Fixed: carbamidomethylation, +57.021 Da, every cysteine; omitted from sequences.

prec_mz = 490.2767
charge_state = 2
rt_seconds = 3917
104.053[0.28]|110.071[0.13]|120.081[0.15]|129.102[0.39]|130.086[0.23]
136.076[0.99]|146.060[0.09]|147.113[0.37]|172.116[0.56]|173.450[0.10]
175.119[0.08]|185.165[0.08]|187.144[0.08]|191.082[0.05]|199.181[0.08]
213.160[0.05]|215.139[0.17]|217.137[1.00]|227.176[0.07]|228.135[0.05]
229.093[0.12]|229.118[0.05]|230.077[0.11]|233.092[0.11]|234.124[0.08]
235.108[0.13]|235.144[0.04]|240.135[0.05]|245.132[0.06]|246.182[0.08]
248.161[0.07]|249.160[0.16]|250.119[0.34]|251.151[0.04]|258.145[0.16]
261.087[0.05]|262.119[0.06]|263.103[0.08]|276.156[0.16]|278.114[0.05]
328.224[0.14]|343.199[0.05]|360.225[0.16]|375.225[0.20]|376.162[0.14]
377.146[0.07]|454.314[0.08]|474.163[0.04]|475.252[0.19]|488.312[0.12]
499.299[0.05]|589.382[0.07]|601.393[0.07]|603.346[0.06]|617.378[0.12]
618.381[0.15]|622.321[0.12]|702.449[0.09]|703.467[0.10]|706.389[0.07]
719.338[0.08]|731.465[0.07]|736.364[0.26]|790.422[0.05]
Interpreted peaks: 136.08 imm Y; 129.10 y1-H2O; 147.11 y1; 250.12 a2; 130.09 y1-NH3; 375.23 y3; 276.16 y2; 258.15 y2-H2O; 328.22 internal-TLI; 488.31 y4; 601.39 y5; 261.09 b2-NH3; 278.11 b2
Rank 1: NYTLIVEK
Probability: 0.99
Other contenders: none in contention
Molecular formula: C45H74N10O14
Monoisotopic mass: 978.5386 Da
Bonds covered: 6 of 7
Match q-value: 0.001
Source protein: Peptidase S8/S53 domain-containing protein (HMPREF0397_1075, D5RCZ0)
Taxon: Fusobacterium nucleatum
Residues whose order the peaks leave open: N1-Y2

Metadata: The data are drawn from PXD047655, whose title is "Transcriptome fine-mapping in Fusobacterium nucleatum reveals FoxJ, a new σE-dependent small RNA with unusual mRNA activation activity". The sample analysed here came from Fusobacterium nucleatum subsp. nucleatum ATCC 23726. Sample details: strain: ATCC 23726; material: cells; genome: NZ_CP028109.1. The digestion used trypsin. MS instrument: Orbitrap Fusion | fragmentation: HCD.